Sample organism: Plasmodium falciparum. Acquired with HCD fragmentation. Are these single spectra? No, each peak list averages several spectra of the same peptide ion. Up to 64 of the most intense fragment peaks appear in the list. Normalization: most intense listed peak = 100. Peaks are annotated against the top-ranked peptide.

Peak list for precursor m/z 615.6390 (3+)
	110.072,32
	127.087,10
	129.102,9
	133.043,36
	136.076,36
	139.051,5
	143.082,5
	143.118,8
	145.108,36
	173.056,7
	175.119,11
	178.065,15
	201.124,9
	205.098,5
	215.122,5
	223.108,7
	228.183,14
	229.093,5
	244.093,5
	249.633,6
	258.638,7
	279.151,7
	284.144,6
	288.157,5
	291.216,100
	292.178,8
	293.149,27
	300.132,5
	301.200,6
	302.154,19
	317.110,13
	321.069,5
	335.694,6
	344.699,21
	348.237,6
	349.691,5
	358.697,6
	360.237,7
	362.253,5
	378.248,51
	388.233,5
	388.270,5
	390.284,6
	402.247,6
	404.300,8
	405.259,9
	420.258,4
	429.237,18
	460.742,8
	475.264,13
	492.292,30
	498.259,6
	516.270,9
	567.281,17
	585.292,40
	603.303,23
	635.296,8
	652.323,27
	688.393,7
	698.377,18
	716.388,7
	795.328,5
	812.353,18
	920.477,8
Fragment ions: 291.216 (y1 +K[iTRAQ4plex]), 378.248 (y2 +S), 492.292 (y3 +N), 652.323 (y4 +C[Carbamidomethyl]), 812.353 (y5 +C[Carbamidomethyl]), 292.178 (b1 +[iTRAQ4plex]-F), 429.237 (b2 +H), 215.122 (b2^2), 516.270 (b3 +S), 258.638 (b3^2), 603.303 (b4 +S), 302.154 (b4^2), 716.388 (b5 +I), 358.697 (b5^2), 920.477 (b7 +FG), 460.742 (b7^2), 360.237 (y2-H2O), 475.264 (y3-NH3), 635.296 (y4-NH3), 795.328 (y5-NH3), 498.259 (b3-H2O), 249.633 (b3-H2O^2), 585.292 (b4-H2O), 293.149 (b4-H2O^2), 698.377 (b5-H2O), 349.691 (b5-H2O^2), 688.393 (a5), 201.124 (internal SI), 205.098 (internal FG), 288.157 (internal SSI), 321.069 (internal C[Carbamidomethyl]C[Carbamidomethyl]), 110.072 (immonium H), 133.043 (immonium C(cam)), 145.108 (cleaved tag)
Best match: [iTRAQ4plex]-FHSSIFGLC[Carbamidomethyl]C[Carbamidomethyl]NSK[iTRAQ4plex] (confidence 0.99)
PTMs: an iTRAQ 4-plex tag on the N-terminus, carbamidomethylation on C9, carbamidomethylation on C10 and an iTRAQ 4-plex tag on K13
Molecular formula: C75[13C]6H125N21[15N]2O22S2
Monoisotopic mass: 1843.8953 Da
Intensity explained: 69%
Order not shown by the fragments: F6-G7